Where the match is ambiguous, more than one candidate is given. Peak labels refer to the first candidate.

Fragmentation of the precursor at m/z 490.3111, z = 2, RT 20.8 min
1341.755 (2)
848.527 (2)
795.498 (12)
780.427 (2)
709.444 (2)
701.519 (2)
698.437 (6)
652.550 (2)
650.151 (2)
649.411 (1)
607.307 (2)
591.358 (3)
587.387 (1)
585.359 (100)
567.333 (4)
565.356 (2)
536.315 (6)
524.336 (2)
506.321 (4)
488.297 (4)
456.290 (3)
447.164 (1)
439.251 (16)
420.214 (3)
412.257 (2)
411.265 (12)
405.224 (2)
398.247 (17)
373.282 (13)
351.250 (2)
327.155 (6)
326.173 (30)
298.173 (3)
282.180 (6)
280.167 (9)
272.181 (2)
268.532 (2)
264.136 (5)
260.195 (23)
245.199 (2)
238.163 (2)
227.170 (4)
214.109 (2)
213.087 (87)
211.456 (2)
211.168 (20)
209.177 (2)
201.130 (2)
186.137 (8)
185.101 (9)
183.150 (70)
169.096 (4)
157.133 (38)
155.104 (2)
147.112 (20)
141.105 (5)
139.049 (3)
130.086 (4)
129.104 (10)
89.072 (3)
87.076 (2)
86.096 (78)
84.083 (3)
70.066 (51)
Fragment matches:
- 147.112: y(1)
- 260.195: y(2)
- 373.282: y(3)
- 488.297: y(4)
- 585.359: y(5)
- 698.437: y(6)
- 795.498: y(7)
- 398.247: y(7)++
- 282.180: b(3)
- 129.104: y(1)-H2O
- 130.086: y(1)-NH3
- 567.333: y(5)-H2O
- 848.527: y(8)-H2O
- 157.133: a(2)
- 169.096: internal AP
- 213.087: internal PD
- 227.170: internal IL
- 326.173: internal LPD
- 439.251: internal LPDI
- 70.066: immonium P
- 84.083: immonium K-NH3
- 86.096: immonium L/I
Ranked matches:
- LAPLPDILK [high, 99%]
Calculated mass: 978.6114 Da
Matched intensity: 71%
Bond coverage: 7 of 8
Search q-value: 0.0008
Measured neutral mass: 978.608 Da
Termini: one end was not made by the enzyme

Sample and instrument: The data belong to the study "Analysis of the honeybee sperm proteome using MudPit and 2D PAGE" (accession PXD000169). Biological source: Apis mellifera. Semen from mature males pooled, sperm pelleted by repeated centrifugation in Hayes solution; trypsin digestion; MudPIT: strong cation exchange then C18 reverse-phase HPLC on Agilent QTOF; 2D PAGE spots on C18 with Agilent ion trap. The digestion used trypsin.